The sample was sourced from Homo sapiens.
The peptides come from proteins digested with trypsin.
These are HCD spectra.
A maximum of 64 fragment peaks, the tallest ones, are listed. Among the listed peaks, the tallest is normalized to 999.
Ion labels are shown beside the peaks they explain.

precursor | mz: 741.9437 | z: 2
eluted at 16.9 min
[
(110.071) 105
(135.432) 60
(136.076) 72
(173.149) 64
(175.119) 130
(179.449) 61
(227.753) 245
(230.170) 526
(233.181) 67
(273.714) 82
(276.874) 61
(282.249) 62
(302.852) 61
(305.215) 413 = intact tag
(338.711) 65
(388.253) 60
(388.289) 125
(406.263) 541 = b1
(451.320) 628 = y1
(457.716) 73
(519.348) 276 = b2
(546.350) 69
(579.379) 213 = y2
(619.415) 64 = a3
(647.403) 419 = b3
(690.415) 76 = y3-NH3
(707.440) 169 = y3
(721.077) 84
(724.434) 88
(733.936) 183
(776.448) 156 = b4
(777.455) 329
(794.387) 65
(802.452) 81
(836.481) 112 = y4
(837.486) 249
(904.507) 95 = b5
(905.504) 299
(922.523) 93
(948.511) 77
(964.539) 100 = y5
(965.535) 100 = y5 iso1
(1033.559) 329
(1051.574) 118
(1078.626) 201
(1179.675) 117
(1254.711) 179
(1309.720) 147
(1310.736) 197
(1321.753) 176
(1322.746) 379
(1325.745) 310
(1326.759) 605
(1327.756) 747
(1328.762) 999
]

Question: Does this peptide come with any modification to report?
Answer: Yes (a TMTpro tag on the N-terminus and a TMTpro tag on K7).

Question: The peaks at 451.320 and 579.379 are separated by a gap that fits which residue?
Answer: Observed 128.059, residue mass 128.059, matched to glutamine (Q).

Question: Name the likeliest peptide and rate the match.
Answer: [TMTpro]-TLQEQQK[TMTpro]
Posterior probability: 99%